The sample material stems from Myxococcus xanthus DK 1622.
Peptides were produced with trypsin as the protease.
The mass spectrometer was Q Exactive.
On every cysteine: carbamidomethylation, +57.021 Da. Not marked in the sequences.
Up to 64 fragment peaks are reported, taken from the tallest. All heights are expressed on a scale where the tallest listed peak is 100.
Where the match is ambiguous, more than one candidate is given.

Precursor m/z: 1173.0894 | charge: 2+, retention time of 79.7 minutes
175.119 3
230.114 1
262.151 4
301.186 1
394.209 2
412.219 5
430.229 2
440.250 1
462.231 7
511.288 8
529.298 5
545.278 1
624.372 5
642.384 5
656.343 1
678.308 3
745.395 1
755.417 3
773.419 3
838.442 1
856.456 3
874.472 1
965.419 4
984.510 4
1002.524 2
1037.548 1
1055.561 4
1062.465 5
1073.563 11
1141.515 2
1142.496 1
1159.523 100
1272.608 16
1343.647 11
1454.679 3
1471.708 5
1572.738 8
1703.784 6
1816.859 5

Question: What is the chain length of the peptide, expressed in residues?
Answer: Residue count: 23.

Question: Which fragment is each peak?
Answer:
m/z 175.119: y1 +R
m/z 262.151: y2 +S
m/z 462.231: y4 +AE
m/z 678.308: y6 +TD
m/z 965.419: y9 +SAE
m/z 1062.465: y10 +P
m/z 1159.523: y11 +P
m/z 1272.608: y12 +L
m/z 1343.647: y13 +A
m/z 1471.708: y14 +Q
m/z 1572.738: y15 +T
m/z 1703.784: y16 +M
m/z 1816.859: y17 +L
m/z 230.114: b3 +ASA
m/z 430.229: b5 +VT
m/z 529.298: b6 +V
m/z 642.384: b7 +L
m/z 773.419: b8 +M
m/z 874.472: b9 +T
m/z 1002.524: b10 +Q
m/z 1073.563: b11 +A
m/z 1141.515: y11-H2O
m/z 1142.496: y11-NH3
m/z 1454.679: y14-NH3
m/z 412.219: b5-H2O
m/z 511.288: b6-H2O
m/z 624.372: b7-H2O
m/z 755.417: b8-H2O
m/z 856.456: b9-H2O
m/z 984.510: b10-H2O
m/z 1055.561: b11-H2O

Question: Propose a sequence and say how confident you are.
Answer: ASAVTVLMTQALPPSAETDAESR (99%)

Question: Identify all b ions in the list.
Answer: b3, b5, b6, b7, b8, b9, b10 and b11.

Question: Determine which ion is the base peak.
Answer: At m/z 1159.523: y11, corresponding to the last 11 residues (PPSAETDAESR), charge 1+.

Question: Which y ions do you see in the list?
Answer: y1, y2, y4, y6, y9, y10, y11, y12, y13, y14, y15, y16 and y17.

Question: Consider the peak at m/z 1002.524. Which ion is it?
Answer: The peak at m/z 1002.524 is the ion b10, which here means the first 10 residues (ASAVTVLMTQ), charge 1+.